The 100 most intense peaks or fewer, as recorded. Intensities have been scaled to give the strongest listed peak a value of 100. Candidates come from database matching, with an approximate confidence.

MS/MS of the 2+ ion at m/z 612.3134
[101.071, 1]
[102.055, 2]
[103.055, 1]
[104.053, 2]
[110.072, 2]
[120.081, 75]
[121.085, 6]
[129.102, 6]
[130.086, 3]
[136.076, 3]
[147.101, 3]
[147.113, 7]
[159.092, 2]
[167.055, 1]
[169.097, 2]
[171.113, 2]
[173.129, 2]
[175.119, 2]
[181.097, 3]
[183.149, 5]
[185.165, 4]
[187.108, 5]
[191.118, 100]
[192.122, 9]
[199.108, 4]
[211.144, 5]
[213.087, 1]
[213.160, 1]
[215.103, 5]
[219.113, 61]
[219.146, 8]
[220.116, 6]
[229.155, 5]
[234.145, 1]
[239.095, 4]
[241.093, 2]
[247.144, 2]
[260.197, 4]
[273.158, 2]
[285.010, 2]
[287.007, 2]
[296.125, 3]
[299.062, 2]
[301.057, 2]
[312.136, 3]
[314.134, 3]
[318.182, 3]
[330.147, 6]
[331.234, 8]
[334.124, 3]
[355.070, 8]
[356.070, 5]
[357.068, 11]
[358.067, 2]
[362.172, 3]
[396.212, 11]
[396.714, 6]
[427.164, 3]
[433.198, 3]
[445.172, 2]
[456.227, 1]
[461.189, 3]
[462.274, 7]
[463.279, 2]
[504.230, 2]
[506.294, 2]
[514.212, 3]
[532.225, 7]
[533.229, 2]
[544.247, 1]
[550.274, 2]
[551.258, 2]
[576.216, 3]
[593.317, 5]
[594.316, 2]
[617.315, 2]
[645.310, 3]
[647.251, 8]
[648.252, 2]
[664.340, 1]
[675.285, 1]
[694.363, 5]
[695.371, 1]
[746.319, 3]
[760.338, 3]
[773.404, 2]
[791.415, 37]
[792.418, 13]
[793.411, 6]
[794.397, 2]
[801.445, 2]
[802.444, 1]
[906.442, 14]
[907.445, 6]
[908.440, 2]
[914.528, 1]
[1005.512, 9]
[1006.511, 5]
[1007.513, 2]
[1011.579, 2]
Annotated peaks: 104.053 -> immonium M, 120.081 -> immonium F, 121.085 -> immonium F iso1, 129.102 -> y1-18, 130.086 -> y1-17, 147.113 -> y1, 171.113 -> int(PT-28), 181.097 -> int(PT-18), 187.108 -> int(VD-28), 191.118 -> a2, 192.122 -> a2 iso1, 199.108 -> int(PT), 213.087 -> int(DP), 215.103 -> int(VD), 219.113 -> b2, 220.116 -> b2 iso1, 247.144 -> int(FV), 260.197 -> y2, 296.125 -> int(DPT-18), 312.136 -> int(PTM-18), 314.134 -> int(DPT), 318.182 -> b3, 330.147 -> int(PTM), 331.234 -> y3, 334.124 -> int(MMA), 362.172 -> int(FVD), 396.212 -> y7^2, 396.714 -> y7^2 iso1, 445.172 -> int(DPTM), 461.189 -> int(PTMM), 462.274 -> y4, 463.279 -> y4 iso1, 532.225 -> int(PTMMA), 533.229 -> int(PTMMA) iso1, 593.317 -> y5, 594.316 -> y5 iso1, 645.310 -> int(PTMMAL), 694.363 -> y6, 695.371 -> y6 iso1, 773.404 -> y7-18, 791.415 -> y7, 792.418 -> y7 iso1, 906.442 -> y8, 907.445 -> y8 iso1, 1005.512 -> y9, 1006.511 -> y9 iso1, 1007.513 -> y9 iso2
Possible identities: {"AFVDPTMMALK": "99%"}
Chemical formula: C55H90N12O15S2 | Theoretical neutral mass: 1222.6090 Da | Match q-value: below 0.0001 | Protein's organism: Chlamydomonas reinhardtii | Order taken from the database: A1-F2

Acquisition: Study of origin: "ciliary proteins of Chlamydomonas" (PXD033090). The origin of the sample is Chlamydomonas reinhardtii. Cilia isolated by pH shock deciliation and sucrose gradient; RIPA lysis, acetone precipitation, reduction/alkylation, trypsin digestion in SDC; nano-LC C18 (EASY-nLC1200) on Q Exactive HF-X, DDA top 20 HCD; label-free quantification. Sample details: strain: 21gr (CC-1690, mt+); genotype: wild type; material: cilia. Protein cleavage by trypsin. The fragmentation method was HCD.